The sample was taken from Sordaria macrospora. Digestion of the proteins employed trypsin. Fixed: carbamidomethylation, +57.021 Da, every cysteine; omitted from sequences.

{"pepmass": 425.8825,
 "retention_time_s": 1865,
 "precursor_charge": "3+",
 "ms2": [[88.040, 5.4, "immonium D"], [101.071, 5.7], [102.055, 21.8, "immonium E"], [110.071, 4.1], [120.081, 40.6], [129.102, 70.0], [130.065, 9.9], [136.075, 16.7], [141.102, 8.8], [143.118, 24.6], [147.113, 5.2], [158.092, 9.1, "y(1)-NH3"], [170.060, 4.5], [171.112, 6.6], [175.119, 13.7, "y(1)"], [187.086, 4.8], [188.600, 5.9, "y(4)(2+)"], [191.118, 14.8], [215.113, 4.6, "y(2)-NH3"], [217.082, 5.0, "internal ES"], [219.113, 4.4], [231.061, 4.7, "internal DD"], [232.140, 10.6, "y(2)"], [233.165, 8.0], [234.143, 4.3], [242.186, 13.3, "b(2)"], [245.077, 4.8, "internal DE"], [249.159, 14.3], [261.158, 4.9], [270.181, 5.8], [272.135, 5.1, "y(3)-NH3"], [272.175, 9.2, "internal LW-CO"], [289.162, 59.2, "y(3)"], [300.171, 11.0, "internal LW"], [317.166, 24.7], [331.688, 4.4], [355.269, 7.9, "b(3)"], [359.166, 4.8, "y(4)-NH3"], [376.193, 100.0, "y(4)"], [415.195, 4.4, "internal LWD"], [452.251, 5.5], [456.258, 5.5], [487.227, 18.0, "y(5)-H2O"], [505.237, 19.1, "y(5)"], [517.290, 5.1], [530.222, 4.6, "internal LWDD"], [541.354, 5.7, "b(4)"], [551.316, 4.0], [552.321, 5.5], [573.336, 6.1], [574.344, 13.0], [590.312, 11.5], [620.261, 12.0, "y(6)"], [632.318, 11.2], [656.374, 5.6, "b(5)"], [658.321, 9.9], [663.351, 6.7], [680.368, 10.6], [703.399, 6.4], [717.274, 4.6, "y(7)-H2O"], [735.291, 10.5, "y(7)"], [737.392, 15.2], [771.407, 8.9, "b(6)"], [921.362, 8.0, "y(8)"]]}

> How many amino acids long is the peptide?
It contains 11 residues.

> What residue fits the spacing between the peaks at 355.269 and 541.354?
gap=186.085; residue=tryptophan (W); residue mass=186.079

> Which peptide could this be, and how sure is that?
LKLWDDESGGR (confident, 98%)